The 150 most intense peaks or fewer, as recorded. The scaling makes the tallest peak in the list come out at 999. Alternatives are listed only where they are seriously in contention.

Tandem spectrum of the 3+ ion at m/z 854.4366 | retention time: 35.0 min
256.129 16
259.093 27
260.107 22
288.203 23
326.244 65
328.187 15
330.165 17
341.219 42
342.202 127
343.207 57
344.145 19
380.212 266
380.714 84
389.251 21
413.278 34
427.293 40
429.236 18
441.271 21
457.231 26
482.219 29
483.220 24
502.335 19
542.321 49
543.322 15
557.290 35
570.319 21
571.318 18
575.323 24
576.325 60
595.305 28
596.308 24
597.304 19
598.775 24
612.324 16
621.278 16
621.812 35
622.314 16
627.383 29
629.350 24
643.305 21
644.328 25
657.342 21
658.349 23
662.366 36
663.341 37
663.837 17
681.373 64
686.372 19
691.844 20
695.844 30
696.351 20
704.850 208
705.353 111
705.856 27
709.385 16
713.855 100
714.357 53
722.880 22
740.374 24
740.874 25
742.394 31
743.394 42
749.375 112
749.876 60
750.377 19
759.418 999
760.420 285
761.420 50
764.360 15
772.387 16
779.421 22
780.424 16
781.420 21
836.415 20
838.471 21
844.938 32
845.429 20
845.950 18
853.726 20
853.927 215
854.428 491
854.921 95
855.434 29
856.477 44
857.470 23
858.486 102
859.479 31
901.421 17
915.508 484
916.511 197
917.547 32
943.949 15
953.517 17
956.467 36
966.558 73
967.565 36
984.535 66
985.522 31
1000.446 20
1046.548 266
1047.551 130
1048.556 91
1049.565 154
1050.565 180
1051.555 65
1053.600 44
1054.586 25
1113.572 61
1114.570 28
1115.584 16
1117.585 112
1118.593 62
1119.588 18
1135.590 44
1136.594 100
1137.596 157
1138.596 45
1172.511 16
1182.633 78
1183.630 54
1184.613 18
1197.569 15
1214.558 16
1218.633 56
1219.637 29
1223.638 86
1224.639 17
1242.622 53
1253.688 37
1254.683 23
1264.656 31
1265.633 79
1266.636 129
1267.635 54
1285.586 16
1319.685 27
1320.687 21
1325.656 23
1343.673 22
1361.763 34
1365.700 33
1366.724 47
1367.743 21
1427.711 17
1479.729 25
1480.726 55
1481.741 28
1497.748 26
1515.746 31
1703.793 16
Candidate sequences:
  LVLTDSGGLQEETTAMGVPC[Carbamidomethyl]LTLR (confidence 99%)
Modified residues: carbamidomethylation on C20
Chemical formula: C108H185N29O38S2
Matched intensity: 44%
Bonds covered: 20 of 23
Measured neutral mass: 2560.288 Da
Order taken from the database: L1-L3, L23-R24
Labelled peaks: 259.093 [EE internal]; 260.107 [AMG internal]; 288.203 [y2]; 326.244 [b3]; 330.165 [LTD internal]; 380.212 [y6^2]; 380.714 [y6^2 13C]; 389.251 [y3]; 427.293 [b4]; 429.236 [VLTD internal]; 502.335 [y4]; 542.321 [b5]; 543.322 [b5 13C]; 629.350 [b6]; 662.366 [y5]; 686.372 [b7]; 742.394 [y6-NH3]; 743.394 [b8]; 759.418 [y6]; 760.420 [y6 13C]; 761.420 [y6 13C2]; 838.471 [b9-H2O]; 856.477 [b9]; 858.486 [y7]; 915.508 [y8]; 916.511 [y8 13C]; 984.535 [b10]; 1046.548 [y9]; 1047.551 [y9 13C]; 1113.572 [b11]; 1114.570 [b11 13C]; 1117.585 [y10]; 1118.593 [y10 13C]; 1119.588 [y10 13C2]; 1218.633 [y11]; 1219.637 [y11 13C]; 1242.622 [b12]; 1319.685 [y12]; 1320.687 [y12 13C]; 1325.656 [b13-H2O]; 1343.673 [b13]; 1497.748 [b15-H2O]; 1515.746 [b15]
Likely interfering peptide: LLDVESPTAAIIFC[Carbamidomethyl]R (2+), giving 342.202 [b3]; 441.271 [b4]; 482.219 [y3]; 595.305 [y4]; 657.342 [b6]; 779.421 [y6]; 1048.556 [y9]; 1135.590 [y10]

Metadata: Sampled organism(s): Myxococcus xanthus DK 1622. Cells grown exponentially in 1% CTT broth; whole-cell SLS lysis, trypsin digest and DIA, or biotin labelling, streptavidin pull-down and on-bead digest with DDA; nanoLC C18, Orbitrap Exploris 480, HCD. Conditions of this sample: strain: DK1622 background; material: cells. Proteolysis: trypsin. Tandem mass spectra were obtained on Orbitrap Exploris 480 by means of HCD fragmentation.